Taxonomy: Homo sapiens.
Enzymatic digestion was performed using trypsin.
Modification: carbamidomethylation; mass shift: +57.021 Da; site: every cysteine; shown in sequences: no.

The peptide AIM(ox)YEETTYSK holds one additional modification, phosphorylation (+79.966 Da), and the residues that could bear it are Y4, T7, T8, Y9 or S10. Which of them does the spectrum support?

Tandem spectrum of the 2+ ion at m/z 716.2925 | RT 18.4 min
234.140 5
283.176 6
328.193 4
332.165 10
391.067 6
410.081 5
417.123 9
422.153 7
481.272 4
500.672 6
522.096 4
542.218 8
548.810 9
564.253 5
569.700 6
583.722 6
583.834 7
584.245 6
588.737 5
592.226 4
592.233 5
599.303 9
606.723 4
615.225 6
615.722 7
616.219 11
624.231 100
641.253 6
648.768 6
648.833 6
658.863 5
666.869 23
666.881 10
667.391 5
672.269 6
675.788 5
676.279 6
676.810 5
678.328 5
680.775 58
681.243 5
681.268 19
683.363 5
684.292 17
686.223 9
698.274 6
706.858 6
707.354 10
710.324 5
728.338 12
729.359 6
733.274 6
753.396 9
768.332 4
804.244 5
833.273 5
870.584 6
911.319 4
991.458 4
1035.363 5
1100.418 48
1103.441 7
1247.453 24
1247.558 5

y5 at 599.303, y6 at 728.338 and b6 at 833.273 can be matched with the modification on Y4, but not with it on T7. Localization to Y4 is in line with y5 at 599.303, y6 at 728.338 and b6 at 833.273; localization to T8 is not. On the basis of y5 at 599.303, y6 at 728.338 and b8 at 1035.363, the site that fits is Y4, not Y9. The site is Y4: AIM(ox)Y(ph)EETTYSK.

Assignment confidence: near certain
Peak assignments: {"234.140": "y2", "332.165": "b3", "592.233": "y9-CH4SO++", "599.303": "y5", "615.225": "y9-H2O++", "615.722": "y9-NH3++", "624.231": "y9++", "672.269": "y10-NH3++", "680.775": "y10++", "684.292": "precursor-CH4SO++", "686.223": "b5-H2O", "710.324": "y6-H2O", "728.338": "y6", "833.273": "b6", "1035.363": "b8", "1100.418": "y8", "1247.453": "y9"}